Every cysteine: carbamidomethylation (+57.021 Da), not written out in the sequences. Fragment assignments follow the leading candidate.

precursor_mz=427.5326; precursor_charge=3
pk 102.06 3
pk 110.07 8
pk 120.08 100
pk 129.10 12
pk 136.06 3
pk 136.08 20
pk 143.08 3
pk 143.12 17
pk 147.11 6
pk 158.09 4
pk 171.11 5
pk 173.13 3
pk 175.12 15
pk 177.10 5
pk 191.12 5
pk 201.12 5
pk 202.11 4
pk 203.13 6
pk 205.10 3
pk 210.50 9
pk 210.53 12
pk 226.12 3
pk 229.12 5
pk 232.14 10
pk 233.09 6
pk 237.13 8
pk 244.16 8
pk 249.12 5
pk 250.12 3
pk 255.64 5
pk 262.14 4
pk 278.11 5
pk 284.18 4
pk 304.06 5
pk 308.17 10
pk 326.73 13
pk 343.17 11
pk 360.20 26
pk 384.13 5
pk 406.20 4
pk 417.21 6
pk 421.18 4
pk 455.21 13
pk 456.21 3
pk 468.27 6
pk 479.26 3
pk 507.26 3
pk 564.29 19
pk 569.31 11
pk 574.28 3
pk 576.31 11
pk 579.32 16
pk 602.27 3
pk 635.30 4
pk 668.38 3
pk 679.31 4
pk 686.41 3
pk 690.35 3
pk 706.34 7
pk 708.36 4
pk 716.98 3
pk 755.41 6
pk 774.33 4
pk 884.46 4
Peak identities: {"110.07": "immonium H", "120.08": "immonium F", "158.09": "y1-NH3", "175.12": "y1", "177.10": "int. GF-CO", "205.10": "int. GF", "232.14": "y2", "237.13": "b2", "308.17": "b3", "343.17": "y3-NH3", "360.20": "y3", "406.20": "precursor-CH4SO 3+", "455.21": "b4", "507.26": "y4", "564.29": "y5", "574.28": "a5", "602.27": "b5", "679.31": "y6", "774.33": "b7"}
Best match: VHAM(+15.99)FDGFQGR [99%]
PTMs: oxidation on M4 | Chemical formula: C56H81N17O16S | Calculated monoisotopic mass: 1279.5768 Da | Share of listed intensity explained: 47% | Bonds covered: 9 of 10 | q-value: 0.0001 | Protein match: protein-serine/threonine phosphatase (PP2CHN, S8F9U5) | Residues: 159-169 | Measured neutral mass: 1279.576 Da
Probable co-eluting peptide: GIVEESVTGVHR (3+, m/z 428.23): b2 171.11, y4 468.27, y5 569.31, y6 668.38, y8 884.46

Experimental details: The sample is from Toxoplasma gondii. Protein cleavage by trypsin. Acquired on Q Exactive HF.